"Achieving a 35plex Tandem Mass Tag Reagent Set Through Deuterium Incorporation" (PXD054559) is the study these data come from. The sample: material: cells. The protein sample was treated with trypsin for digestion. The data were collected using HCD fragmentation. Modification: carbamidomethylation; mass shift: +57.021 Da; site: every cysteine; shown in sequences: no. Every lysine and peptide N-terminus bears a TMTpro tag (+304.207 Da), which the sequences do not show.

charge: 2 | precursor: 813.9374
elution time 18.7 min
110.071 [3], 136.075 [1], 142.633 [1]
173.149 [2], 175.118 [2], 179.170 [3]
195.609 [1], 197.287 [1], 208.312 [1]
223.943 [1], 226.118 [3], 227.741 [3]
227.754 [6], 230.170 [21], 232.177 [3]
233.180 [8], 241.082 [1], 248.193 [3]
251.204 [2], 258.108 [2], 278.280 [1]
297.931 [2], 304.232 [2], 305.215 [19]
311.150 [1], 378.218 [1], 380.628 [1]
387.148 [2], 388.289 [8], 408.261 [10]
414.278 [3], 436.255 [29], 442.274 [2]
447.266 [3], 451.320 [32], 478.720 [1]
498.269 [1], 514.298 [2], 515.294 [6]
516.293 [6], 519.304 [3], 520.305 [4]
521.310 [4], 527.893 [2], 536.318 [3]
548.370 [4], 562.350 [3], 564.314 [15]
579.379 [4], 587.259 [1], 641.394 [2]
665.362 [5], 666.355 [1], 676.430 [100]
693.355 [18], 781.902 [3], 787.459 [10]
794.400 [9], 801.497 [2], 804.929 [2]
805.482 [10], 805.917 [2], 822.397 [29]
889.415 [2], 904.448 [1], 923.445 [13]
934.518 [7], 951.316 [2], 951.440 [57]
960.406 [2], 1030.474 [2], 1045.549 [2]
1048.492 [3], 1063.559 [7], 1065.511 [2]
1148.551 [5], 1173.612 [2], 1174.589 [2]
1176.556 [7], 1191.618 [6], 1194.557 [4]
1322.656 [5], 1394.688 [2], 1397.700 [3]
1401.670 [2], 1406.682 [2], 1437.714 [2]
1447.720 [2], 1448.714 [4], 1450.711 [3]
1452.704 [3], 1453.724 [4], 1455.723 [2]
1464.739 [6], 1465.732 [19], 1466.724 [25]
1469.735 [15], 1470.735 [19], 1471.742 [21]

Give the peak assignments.
- 226.118: internal PQ
- 258.108: internal QE
- 305.215: tag ion
- 387.148: internal QEE
- 408.261: a1
- 436.255: b1
- 451.320: y1
- 536.318: a2
- 562.350: y2-17
- 564.314: b2
- 579.379: y2
- 665.362: a3
- 676.430: y3
- 693.355: b3
- 787.459: y4-18
- 794.400: a4
- 804.929: prec-18^2+
- 822.397: b4
- 923.445: a5
- 934.518: y5
- 951.440: b5
- 1030.474: b6-18
- 1045.549: y6-18
- 1048.492: b6
- 1063.559: y6
- 1148.551: a7
- 1173.612: y7-18
- 1174.589: y7-17
- 1176.556: b7
- 1191.618: y7

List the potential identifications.
MQEEEPQK
P(correct): 99%